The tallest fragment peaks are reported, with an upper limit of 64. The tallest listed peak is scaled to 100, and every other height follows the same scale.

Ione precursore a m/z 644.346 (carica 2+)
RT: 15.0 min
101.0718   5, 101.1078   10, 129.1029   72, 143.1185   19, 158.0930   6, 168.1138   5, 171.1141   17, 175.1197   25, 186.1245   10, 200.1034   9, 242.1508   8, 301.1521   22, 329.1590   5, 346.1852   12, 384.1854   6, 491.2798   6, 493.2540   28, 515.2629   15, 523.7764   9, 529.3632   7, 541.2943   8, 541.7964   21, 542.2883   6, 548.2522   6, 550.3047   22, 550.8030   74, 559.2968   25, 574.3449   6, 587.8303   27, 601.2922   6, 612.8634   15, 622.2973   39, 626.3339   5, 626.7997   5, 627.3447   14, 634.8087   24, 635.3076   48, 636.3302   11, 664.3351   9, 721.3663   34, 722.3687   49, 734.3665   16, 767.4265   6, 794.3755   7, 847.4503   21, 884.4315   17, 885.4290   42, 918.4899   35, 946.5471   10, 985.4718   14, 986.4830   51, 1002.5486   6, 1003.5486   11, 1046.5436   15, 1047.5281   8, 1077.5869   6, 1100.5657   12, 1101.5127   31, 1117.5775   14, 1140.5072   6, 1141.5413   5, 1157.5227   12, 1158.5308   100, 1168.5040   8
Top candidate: GIAQALNEKGMR - confident
Chemical formula: C53H94N18O17S; Calculated monoisotopic mass: 1286.6765 Da; Matched intensity: 22%; Bonds covered: 7 of 11; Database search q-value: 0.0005; Neutral mass: 1286.677 Da; Order not shown by the fragments: G1-I2, N7-E8, K9-M11
Identified fragments: y8 (918.4899), y1 (175.1197), y10 2+ (559.2968), y7 (847.4503), a2 (143.1185), b2 (171.1141), y6 (734.3665), y9 (1046.5436), y9-NH3 2+ (515.2629), y10 (1117.5775), y10-NH3 (1100.5657), imm. K (101.1078), y9 2+ (523.7764), b3 (242.1508), y4 (491.2798), y1-NH3 (158.0930), imm. Q (101.0718)
Another precursor seems to contribute: KGDTYVEFGGGR (2+, m/z 643.31): b2 (186.1245), b3 (301.1521), y4 (346.1852), y5 (493.2540), y6 (622.2973), b6 (664.3351), y7 (721.3663), y8 (884.4315), y11 (1157.5227)

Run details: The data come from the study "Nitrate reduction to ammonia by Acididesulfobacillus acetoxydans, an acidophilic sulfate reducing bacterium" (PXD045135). The analysed material came from Acididesulfobacillus acetoxydans. Conditions of this sample: strain: DSM 29876; material: cells; medium: anoxic basal medium with glycerol and yeast extract; time: mid-exponential phase; treatment: sulfate as electron acceptor (20 mM sulfate). The enzyme used for digestion was trypsin. Data were collected with HCD fragmentation on Orbitrap Exploris 480.